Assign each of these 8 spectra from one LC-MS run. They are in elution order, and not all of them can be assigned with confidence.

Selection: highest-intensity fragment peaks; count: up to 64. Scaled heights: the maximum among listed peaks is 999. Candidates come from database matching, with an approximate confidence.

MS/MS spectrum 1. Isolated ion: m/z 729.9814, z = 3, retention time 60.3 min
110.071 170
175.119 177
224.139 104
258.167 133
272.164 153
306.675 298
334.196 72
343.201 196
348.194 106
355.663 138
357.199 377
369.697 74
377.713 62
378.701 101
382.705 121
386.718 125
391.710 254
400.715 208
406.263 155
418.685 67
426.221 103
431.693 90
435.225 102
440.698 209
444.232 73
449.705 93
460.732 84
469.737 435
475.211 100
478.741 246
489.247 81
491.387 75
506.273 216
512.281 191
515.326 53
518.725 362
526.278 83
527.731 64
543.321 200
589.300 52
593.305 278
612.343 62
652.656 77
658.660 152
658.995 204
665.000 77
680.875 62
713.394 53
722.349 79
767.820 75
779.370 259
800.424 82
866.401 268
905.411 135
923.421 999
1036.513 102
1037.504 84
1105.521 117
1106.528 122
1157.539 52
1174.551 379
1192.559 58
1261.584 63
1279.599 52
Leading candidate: [TMTpro]-THS[Phospho]TSSS[Phospho]IGSGESPFSR (0.95)
Mass error: +0.8 ppm
Matched intensity: 54%
Organism: Mus musculus
Annotated peaks:
mz,ion
110.07,imm. H
175.12,y1
272.16,b2++
306.68,b3-H3PO4++
355.66,b3++
357.20,b4-H3PO4++
400.72,b5-H3PO4++
406.26,b1
440.70,b5-H2O++
444.23,b6-H3PO4++
449.71,b5++
489.25,y4-NH3
506.27,y4
515.33,a2
527.73,b7-H3PO4++
543.32,b2
593.31,y5
612.34,b3-H3PO4
713.39,b4-H3PO4
722.35,y6
779.37,y7
800.42,b5-H3PO4
866.40,y8
905.41,y9-H2O
923.42,y9
1036.51,y10
1105.52,y11-H3PO4
1106.53,y11-H3PO4 iso1
1192.56,y12-H3PO4
1279.60,y13-H3PO4

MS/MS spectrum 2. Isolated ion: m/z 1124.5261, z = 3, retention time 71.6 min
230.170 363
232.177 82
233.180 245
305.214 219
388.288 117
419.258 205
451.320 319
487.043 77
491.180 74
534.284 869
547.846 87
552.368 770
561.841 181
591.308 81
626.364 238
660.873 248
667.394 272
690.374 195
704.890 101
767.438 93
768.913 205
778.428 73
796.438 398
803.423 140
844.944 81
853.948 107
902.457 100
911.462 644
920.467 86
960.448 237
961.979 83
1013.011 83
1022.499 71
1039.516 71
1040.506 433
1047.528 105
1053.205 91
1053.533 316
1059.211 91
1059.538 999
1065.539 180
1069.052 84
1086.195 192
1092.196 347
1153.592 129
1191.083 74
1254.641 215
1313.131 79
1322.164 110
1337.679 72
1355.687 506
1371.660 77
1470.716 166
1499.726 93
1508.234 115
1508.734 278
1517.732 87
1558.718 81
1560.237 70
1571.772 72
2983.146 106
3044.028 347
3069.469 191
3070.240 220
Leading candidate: [TMTpro]-NDGVK[TMTpro]ES[Phospho]SES[Phospho]TNTTIEDEDTK[TMTpro] (0.60) or [TMTpro]-NDGVK[TMTpro]ES[Phospho]SESTNT[Phospho]TIEDEDTK[TMTpro] (0.15) or [TMTpro]-NDGVK[TMTpro]ES[Phospho]SEST[Phospho]NTTIEDEDTK[TMTpro] (0.15)
Too few site-determining ions to place the modification firmly.
Organism: Mus musculus
Annotated peaks, assuming the first:
mz,ion
305.21,tag ion
419.26,b1
451.32,y1
534.28,b2
552.37,y2
561.84,b5++
591.31,b3
626.36,b6++
660.87,b7-H3PO4++
667.39,y3
690.37,b4
768.91,b9-H3PO4++
778.43,y4-H2O
796.44,y4
911.46,y5
1022.50,y6-H2O
1040.51,y6
1153.59,y7
1254.64,y8
1337.68,y9-H2O
1355.69,y9

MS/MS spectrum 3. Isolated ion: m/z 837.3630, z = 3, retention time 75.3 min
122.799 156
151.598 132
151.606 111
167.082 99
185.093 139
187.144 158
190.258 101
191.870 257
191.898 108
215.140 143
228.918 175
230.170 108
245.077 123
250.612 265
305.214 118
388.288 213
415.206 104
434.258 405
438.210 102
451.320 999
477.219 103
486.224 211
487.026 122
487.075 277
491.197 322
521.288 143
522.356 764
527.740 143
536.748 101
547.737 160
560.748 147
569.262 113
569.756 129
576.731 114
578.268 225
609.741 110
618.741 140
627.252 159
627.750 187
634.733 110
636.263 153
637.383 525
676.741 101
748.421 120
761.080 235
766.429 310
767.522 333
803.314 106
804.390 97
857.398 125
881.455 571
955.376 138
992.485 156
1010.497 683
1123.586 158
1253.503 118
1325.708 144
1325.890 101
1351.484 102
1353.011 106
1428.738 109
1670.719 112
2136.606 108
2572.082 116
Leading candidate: [TMTpro]-ESS[Phospho]DS[Phospho]TNTTIEDEDAK[TMTpro] (0.60) or [TMTpro]-ESS[Phospho]DST[Phospho]NTTIEDEDAK[TMTpro] (0.25) or [TMTpro]-ESS[Phospho]DSTNT[Phospho]TIEDEDAK[TMTpro] (0.10)
Too few site-determining ions to place the modification firmly.
Organism: Mus musculus
Annotated peaks, assuming the first:
mz,ion
305.21,tag ion
434.26,b1
451.32,y1
521.29,b2
522.36,y2
637.38,y3
748.42,y4-H2O
766.43,y4
803.31,b4
881.46,y5
992.49,y6-H2O
1010.50,y6
1123.59,y7

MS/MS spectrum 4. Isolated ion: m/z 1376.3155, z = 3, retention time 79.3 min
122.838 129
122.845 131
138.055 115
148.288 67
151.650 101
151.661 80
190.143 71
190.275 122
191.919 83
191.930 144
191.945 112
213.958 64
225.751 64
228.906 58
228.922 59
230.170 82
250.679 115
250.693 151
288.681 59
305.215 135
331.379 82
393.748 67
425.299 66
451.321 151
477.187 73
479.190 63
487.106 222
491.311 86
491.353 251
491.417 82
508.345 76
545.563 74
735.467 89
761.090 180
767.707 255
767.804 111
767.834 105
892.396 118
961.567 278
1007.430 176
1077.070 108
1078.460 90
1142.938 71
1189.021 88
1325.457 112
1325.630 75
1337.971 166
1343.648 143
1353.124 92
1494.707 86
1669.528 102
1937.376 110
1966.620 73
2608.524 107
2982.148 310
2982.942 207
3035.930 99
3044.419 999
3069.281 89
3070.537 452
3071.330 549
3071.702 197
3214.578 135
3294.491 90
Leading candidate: [TMTpro]-GGQDDDDAET[Phospho]GLTEGEGEGEEEK[TMTpro]EPENLGK[TMTpro] (0.60) or [TMTpro]-GGQDDDDAETGLT[Phospho]EGEGEGEEEK[TMTpro]EPENLGK[TMTpro] (0.30)
Too few site-determining ions to place the modification firmly.
Annotated peaks, assuming the first:
mz,ion
305.22,tag ion
451.32,y1
491.31,y2-NH3
508.35,y2
735.47,y4
892.40,b6
961.57,y6
1007.43,b7
1077.07,y14++
1078.46,b8
1343.65,p-H3PO4+++
3294.49,b26-H3PO4

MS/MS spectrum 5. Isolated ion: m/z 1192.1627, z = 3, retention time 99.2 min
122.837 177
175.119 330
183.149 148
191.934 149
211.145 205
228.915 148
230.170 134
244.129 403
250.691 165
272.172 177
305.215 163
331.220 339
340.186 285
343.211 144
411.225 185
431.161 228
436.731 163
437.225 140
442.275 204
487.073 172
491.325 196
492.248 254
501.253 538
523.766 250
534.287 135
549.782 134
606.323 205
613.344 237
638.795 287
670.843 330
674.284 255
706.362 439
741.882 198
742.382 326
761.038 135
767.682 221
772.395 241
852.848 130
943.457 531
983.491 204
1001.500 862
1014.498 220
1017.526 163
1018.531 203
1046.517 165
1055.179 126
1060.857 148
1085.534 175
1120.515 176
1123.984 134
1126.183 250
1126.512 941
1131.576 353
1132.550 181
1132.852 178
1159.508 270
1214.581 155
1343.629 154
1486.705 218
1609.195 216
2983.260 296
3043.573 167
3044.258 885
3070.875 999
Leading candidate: [Acetyl]-AAMAPGGGGSGSGVNPFLSDS[Phospho]DEDDDEVAATEDRR (0.55) or another sequence or form (0.45)
Annotated peaks:
mz,ion
175.12,y1
331.22,y2
523.77,y9++
638.80,y11++
852.85,y15-H3PO4++
1046.52,y9
1159.51,p-H3PO4+++

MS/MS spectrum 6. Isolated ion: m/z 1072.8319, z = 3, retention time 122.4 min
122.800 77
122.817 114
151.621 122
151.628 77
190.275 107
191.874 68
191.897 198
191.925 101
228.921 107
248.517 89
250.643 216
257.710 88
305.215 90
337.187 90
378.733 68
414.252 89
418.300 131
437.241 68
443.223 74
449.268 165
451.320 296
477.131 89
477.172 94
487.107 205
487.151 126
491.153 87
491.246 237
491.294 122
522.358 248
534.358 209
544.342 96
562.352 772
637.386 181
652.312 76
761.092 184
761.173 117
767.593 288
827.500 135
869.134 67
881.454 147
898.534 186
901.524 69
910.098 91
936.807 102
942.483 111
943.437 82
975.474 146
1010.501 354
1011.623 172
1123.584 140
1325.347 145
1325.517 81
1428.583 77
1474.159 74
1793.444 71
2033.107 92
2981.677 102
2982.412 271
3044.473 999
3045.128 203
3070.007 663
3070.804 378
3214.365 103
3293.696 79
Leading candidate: [TMTpro]-GSLPPAALES[Phospho]S[Phospho]DSTNTTIEDEDAK[TMTpro] (0.20) or [TMTpro]-GSLPPAALES[Phospho]SDS[Phospho]TNTTIEDEDAK[TMTpro] (0.15) or [TMTpro]-GSLPPAALESS[Phospho]DS[Phospho]TNTTIEDEDAK[TMTpro] (0.10) or [TMTpro]-GSLPPAALES[Phospho]SDST[Phospho]NTTIEDEDAK[TMTpro] (0.10) or another sequence or form (0.45)
Too few site-determining ions to place the modification firmly.
Annotated peaks, assuming the first:
mz,ion
305.22,tag ion
337.19,int PPAA
449.27,b2
451.32,y1
522.36,y2
534.36,a3
544.34,b3-H2O
562.35,b3
637.39,y3
827.50,b6
881.45,y5
898.53,b7
1010.50,y6
1011.62,b8
1123.58,y7

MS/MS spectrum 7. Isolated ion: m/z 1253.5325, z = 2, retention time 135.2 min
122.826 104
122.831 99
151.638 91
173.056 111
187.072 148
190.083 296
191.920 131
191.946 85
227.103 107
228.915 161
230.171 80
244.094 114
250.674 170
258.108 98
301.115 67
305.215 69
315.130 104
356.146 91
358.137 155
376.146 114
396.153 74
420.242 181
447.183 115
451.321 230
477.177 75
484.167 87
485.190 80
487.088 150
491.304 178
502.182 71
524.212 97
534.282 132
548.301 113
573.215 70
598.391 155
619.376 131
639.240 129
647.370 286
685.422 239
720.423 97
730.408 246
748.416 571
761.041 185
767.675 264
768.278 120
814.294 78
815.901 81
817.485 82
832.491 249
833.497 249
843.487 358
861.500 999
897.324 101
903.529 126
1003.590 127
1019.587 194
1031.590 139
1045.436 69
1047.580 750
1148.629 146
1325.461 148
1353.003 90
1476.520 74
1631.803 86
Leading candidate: [TMTpro]-DNLTLWTS[Phospho]DQQDEEAGEGN (0.98)
Mass error: -0.0 ppm
Matched intensity: 52%
Organism: Mus musculus
Annotated peaks:
mz,ion
173.06,y2-NH3
187.07,int GE
190.08,y2
244.09,int DQ
258.11,int EAG
301.12,y3-H2O
305.22,tag ion
315.13,int AGEG
358.14,y4-H2O
376.15,y4
420.24,b1
447.18,y5
534.28,b2
619.38,a3
647.37,b3
720.42,a4
730.41,b4-H2O
748.42,b4
843.49,b5-H2O
861.50,b5
1019.59,a6
1047.58,b6
1148.63,b7

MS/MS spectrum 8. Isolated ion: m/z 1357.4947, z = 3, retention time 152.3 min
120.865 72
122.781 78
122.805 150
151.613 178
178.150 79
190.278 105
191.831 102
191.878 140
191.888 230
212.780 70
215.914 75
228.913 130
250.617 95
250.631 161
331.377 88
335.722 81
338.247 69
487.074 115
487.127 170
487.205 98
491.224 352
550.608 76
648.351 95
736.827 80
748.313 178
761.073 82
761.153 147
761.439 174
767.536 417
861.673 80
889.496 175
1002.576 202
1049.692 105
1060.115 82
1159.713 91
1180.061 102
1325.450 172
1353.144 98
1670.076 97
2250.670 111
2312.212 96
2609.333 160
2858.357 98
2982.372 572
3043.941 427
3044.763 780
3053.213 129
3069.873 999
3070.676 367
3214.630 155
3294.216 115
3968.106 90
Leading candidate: [TMTpro]-DDLLQLYS[Phospho]DS[Phospho]DDDDDEEDEEDEEEGEEEER (0.25) or [TMTpro]-DDLLQLY[Phospho]S[Phospho]DSDDDDDEEDEEDEEEGEEEER (0.20) or [TMTpro]-DDLLQLY[Phospho]SDS[Phospho]DDDDDEEDEEDEEEGEEEER (0.15) or another sequence or form (0.40)
Too few site-determining ions to place the modification firmly.
Annotated peaks, assuming the first:
mz,ion
648.35,b3
748.31,y6
761.44,b4
889.50,b5
1002.58,b6

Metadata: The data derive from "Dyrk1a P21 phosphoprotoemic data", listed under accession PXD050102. Taxonomy: Mus musculus. Whole brains snap-frozen, trypsin-digested, fractionated by solid-phase extraction; phosphopeptides enriched by site-specific antibody immunoaffinity (protein A beads); LC-MS/MS on Orbitrap Fusion. The protease here was trypsin. The mass spectrometer used was Orbitrap Fusion, with HCD as the fragmentation method.